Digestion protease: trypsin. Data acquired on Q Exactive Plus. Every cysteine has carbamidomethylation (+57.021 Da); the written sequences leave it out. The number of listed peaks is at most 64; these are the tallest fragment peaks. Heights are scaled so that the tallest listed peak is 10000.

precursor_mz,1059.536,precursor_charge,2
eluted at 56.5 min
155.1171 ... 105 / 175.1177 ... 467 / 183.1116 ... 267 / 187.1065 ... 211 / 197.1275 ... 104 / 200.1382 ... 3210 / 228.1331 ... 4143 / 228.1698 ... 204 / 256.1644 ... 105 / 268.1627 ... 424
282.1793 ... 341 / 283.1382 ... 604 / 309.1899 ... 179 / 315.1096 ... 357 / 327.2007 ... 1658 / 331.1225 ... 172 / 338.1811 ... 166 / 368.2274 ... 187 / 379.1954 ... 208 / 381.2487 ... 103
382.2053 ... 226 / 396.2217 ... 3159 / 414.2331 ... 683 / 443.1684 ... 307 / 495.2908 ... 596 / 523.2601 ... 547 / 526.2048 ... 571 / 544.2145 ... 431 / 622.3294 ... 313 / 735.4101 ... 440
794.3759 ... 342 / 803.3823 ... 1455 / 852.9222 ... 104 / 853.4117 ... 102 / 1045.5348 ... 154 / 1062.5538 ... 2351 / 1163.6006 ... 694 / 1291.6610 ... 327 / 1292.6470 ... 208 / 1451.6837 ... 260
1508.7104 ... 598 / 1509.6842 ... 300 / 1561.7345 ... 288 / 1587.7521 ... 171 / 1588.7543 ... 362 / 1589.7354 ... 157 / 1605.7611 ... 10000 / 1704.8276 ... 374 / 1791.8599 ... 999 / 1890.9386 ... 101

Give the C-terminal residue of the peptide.
That is arginine (R).

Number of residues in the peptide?
The peptide is 19 residues long.

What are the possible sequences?
NIVSVPGCQTPTELVNAYR [near certain]

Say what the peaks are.
m/z 175.1177: y1
m/z 187.1065: int VS
m/z 197.1275: int VP
m/z 200.1382: a2
m/z 228.1331: b2
m/z 309.1899: b3-H2O
m/z 315.1096: int PGC
m/z 327.2007: b3
m/z 338.1811: y2
m/z 396.2217: b4-H2O
m/z 414.2331: b4
m/z 443.1684: int PGCQ
m/z 495.2908: b5-H2O
m/z 523.2601: y4
m/z 544.2145: int PGCQT
m/z 622.3294: y5
m/z 735.4101: y6
m/z 794.3759: y14-H2O^2
m/z 803.3823: y14^2
m/z 852.9222: y15^2
m/z 1045.5348: y9-NH3
m/z 1062.5538: y9
m/z 1163.6006: y10
m/z 1291.6610: y11
m/z 1451.6837: y12
m/z 1508.7104: y13
m/z 1587.7521: y14-H2O
m/z 1605.7611: y14
m/z 1704.8276: y15
m/z 1791.8599: y16
m/z 1890.9386: y17

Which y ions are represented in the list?
y1, y2, y4, y5, y6, y9, y10, y11, y12, y13, y14, y15, y16 and y17.

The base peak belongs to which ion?
m/z 1605.7611 is assigned as y14, that is, the last 14 residues (PGCQTPTELVNAYR), charge 1+.

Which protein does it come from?
2-dehydro-3-deoxy-phosphogluconate aldolase (PTTT1_LOCUS46419, A0A8J9XBQ2), residues 142 to 160.